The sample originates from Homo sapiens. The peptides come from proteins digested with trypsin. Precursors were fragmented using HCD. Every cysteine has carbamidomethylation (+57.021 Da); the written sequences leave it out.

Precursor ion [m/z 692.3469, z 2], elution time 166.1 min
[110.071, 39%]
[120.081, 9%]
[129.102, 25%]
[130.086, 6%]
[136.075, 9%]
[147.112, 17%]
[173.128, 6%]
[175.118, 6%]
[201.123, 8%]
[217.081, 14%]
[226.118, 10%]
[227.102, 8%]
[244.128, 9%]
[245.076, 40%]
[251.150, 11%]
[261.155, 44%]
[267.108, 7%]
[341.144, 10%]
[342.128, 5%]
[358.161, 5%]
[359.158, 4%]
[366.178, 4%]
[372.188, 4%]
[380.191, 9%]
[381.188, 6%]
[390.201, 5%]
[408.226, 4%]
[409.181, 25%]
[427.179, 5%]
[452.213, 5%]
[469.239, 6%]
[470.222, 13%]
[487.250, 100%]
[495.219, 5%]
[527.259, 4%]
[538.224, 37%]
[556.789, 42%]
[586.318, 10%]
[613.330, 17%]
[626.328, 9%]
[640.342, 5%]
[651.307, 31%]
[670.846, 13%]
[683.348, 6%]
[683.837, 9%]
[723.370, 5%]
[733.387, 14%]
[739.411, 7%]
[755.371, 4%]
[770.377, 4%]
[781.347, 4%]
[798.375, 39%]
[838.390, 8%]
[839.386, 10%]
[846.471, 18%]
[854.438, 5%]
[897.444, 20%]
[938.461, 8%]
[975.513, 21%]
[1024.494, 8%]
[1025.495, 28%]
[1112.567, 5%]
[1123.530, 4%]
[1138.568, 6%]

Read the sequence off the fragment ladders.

Precursor record: m/z 692.3469 | charge 2+ | neutral mass 1382.679 Da.

y series, reading in from the C-terminus, initial value water plus a proton (19.018):
y1 147.112: +128.094 = K
y2 261.155: +114.043 = N
y3 390.201: +129.046 = E
y4 487.250: +97.049 = P
y5 586.318: +99.068 = V
y6 733.387: +147.069 = F
y7 846.471: +113.084 = L/I
y8 975.513: +129.042 = E
y9 1112.567: +137.054 = H
What remains between the final y ion and the whole peptide (MH+)? 271.12 = possibly D + R

Series: b; read from: N-terminus; start: a proton (1.007):
b 409.181: +408.174 = an unassigned stretch
b 538.224: +129.043 = E
b 651.307: +113.083 = L/I
b 798.375: +147.068 = F
b 897.444: +99.069 = V
b 1123.530: +226.086 = possibly E + P
Remainder from the last b ion to MH+ minus water: 242.15 = possibly E + L/I, or K + N

Together the steps give [gap 271.12]HELFVPENK, with each open stretch written as its mass. L stands for leucine or isoleucine, which have the same mass.

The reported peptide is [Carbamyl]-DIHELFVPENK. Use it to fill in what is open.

Gap 271.12 -> [Carbamyl]-DI (271.117)
The whole peptide comes to 1382.683 Da, against 1382.679 measured.

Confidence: high, 99%
Marked peaks:
y1+ 147.11
y2+ 261.16
y3+ 390.20
y4+ 487.25
y5+ 586.32
y6+ 733.39
y7+ 846.47
y8+ 975.51
y9+ 1112.57
y9++ 556.79
y10++ 613.33
b3+ 409.18
b4+ 538.22
b5+ 651.31
b6+ 798.38
b7+ 897.44
b9+ 1123.53
y1-H2O+ 129.10
y1-NH3+ 130.09
y3-H2O+ 372.19
y4-H2O+ 469.24
y4-NH3+ 470.22
a2+ 244.13
a3+ 381.19
a6+ 770.38
parent-H2O++ 683.35
parent-NH3++ 683.84
int(PE) 227.10
int(IH) 251.15
int(HE) 267.11
int(PEN) 341.14
int(IHE) 380.19
int(HELF) 527.26
immonium H 110.07
immonium F 120.08